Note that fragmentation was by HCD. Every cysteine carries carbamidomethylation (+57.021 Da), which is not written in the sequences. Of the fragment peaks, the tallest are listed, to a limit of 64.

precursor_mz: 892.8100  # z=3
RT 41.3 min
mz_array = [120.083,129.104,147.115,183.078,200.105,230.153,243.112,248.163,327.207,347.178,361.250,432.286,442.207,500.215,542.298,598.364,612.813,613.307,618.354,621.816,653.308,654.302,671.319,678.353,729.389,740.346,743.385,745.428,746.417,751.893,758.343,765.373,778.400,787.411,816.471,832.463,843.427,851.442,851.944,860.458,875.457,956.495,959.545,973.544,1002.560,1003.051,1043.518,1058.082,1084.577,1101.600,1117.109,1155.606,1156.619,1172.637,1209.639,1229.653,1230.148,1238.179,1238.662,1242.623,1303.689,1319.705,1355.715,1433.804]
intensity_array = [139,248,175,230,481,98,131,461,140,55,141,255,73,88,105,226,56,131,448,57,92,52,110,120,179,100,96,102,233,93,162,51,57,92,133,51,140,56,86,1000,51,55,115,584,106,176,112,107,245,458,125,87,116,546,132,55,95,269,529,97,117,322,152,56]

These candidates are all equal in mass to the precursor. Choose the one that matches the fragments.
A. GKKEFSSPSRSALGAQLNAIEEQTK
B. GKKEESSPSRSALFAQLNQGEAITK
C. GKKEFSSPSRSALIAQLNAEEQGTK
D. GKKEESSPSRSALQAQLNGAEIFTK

Answer: B

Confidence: high, 99%
Ions assigned:
m/z 120.083: imm(F)
m/z 129.104: y1-H2O
m/z 147.115: y1
m/z 200.105: AQ internal
m/z 230.153: y2-H2O
m/z 243.112: NQ internal
m/z 248.163: y2
m/z 347.178: FAQ internal
m/z 361.250: y3
m/z 432.286: y4
m/z 542.298: y10-H2O^2+
m/z 618.354: y6
m/z 729.389: y7-NH3
m/z 746.417: y7
m/z 843.427: b8
m/z 860.458: y8
m/z 973.544: y9
m/z 1084.577: y10-NH3
m/z 1101.600: y10
m/z 1155.606: y11-NH3
m/z 1156.619: y11-NH3 isotope
m/z 1172.637: y11
m/z 1319.705: y12